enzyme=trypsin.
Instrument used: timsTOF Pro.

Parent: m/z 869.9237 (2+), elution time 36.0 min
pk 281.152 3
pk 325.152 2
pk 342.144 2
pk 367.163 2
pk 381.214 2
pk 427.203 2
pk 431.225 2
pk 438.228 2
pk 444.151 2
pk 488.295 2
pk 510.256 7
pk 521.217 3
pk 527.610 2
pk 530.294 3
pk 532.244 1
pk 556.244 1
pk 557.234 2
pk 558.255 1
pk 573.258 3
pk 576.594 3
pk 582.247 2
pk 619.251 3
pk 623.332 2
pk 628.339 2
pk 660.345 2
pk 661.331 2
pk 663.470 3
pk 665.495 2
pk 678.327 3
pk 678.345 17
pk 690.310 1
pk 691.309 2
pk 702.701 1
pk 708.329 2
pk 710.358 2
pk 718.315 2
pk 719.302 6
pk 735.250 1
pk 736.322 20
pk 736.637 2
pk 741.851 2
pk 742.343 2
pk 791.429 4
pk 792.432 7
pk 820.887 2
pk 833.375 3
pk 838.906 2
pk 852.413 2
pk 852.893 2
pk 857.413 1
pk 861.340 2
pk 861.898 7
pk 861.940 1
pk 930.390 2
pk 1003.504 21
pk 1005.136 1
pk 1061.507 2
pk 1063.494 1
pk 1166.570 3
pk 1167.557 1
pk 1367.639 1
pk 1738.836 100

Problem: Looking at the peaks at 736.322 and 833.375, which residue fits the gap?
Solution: The gap equals 97.053 and corresponds to proline (P), which has a residue mass of 97.053.

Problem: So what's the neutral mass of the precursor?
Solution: Applying (m/z − 1.00728) × 2 yields 1737.833 Da.

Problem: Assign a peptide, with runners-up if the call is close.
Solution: {"VGTGGSNYPDLPAEFSK": "very strong"}

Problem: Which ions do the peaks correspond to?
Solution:
- 381.214: y3
- 510.256: y4
- 556.244: b7-NH3
- 573.258: b7
- 660.345: y6-H2O
- 678.345: y6
- 708.329: a8
- 718.315: b8-H2O
- 719.302: b8-NH3
- 736.322: b8
- 791.429: y7
- 833.375: b9
- 930.390: b10-H2O
- 1003.504: y9
- 1166.570: y10
- 1367.639: y12